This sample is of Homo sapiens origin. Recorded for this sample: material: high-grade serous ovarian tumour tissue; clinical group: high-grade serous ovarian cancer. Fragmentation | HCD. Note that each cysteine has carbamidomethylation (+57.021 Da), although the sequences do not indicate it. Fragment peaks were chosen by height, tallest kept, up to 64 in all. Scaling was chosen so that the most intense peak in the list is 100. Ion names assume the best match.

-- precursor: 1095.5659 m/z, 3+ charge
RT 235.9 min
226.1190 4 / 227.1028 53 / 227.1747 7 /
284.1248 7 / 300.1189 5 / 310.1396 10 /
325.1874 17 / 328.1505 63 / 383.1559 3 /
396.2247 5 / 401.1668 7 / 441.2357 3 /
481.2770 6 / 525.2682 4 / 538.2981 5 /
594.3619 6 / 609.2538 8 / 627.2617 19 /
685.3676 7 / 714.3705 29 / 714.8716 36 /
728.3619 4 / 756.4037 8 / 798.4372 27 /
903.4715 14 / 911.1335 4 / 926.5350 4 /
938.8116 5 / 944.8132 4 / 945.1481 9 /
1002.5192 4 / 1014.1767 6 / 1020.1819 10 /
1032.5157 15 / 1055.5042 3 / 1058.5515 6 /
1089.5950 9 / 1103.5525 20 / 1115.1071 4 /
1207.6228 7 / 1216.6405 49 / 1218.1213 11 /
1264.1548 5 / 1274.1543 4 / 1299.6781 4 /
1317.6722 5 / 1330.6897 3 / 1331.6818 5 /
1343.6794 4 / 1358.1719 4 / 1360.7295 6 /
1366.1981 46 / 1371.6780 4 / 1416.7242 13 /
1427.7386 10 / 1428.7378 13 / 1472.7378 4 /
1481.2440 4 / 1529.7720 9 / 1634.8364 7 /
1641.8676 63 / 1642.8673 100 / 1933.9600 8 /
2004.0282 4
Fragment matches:
b(2): 227.1747
internal PSD: 300.1189
internal PET-H2O: 310.1396
internal PQV: 325.1874
internal PET: 328.1505
internal TPSD: 401.1668
internal LPET: 441.2357
internal PQVGV: 481.2770
internal PQVGVI: 594.3619
internal PETPSD: 627.2617
y(8): 798.4372
y(9): 926.5350
y(17)²⁺: 1002.5192
y(27)³⁺: 1020.1819
y(10): 1089.5950
y(21)²⁺: 1216.6405
y(22)²⁺: 1274.1543
y(23)²⁺: 1317.6722
y(12): 1360.7295
y(24)²⁺: 1366.1981
y(25)²⁺: 1416.7242
y(26)-NH3²⁺: 1472.7378
y(26)²⁺: 1481.2440
y(27)²⁺: 1529.7720
y(17): 2004.0282
Shortlist: {"LLPETPSDPFAIWQITDRDYKPQVGVIAD": "90%"}
PTMs: none; Chemical formula: C151H230N36O46; Error: -0.2 ppm; Protein match: Collagen alpha-1(XII) chain (COL12A1, Q99715); Residues the ladder does not order: P9-I12, W13-D17, R18-D19, P22-D29